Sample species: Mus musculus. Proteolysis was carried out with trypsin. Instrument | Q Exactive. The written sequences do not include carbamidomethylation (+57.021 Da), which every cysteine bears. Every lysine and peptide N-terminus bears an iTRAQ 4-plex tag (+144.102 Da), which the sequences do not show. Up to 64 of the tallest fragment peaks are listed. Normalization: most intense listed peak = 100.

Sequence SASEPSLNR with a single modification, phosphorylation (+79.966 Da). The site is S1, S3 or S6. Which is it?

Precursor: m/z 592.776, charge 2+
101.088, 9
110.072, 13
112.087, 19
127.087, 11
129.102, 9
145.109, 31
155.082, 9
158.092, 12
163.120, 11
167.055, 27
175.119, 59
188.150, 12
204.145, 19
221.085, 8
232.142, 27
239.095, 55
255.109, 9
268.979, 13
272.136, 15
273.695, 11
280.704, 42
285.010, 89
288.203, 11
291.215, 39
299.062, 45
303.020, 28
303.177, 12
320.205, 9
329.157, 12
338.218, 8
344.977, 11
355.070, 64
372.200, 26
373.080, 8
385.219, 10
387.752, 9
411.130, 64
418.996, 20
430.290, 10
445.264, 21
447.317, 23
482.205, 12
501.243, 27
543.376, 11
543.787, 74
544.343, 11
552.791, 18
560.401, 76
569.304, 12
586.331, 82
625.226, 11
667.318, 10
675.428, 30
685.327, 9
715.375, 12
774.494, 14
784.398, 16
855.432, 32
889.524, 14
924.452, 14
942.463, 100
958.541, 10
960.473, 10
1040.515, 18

What is seen for b1 at 232.142 and b2 at 303.177 fits S3 and does not fit S1. Ion(s) y5 at 586.331 and y6 at 715.375: match for S3, no match for S6. Answer: S3 (SAS(+79.97)EPSLNR).

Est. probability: 99%
Annotated peaks:
Imm-R-NH3	112.09
tag ion	145.11
y1-NH3	158.09
y1	175.12
a1	204.15
b1	232.14
y2-NH3	272.14
b2	303.18
b3-H3PO4	372.20
y3-NH3	385.22
b4-H3PO4	501.24
precursor-H3PO4++	543.79
y5-NH3	569.30
y5	586.33
b6-H3PO4	685.33
y6	715.38
y7-H3PO4	784.40
y8-H3PO4	855.43